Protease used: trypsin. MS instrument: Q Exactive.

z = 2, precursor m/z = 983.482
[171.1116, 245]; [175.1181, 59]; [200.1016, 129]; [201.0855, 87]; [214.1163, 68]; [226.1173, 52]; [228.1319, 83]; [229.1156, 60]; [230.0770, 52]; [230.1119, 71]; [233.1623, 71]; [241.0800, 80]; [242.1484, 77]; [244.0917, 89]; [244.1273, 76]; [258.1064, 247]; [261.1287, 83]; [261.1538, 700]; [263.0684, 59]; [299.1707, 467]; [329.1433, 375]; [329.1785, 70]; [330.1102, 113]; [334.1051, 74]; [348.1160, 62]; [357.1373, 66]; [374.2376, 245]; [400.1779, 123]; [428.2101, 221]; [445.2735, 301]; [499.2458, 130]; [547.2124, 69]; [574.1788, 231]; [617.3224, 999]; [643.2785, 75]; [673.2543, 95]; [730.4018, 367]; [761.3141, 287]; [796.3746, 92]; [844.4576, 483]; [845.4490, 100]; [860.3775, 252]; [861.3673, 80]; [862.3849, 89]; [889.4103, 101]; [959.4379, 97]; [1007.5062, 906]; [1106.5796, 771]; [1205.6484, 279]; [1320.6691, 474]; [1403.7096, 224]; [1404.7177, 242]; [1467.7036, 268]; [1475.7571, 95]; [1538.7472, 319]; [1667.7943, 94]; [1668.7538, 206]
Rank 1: no confident match
Neutral mass: 1964.949 Da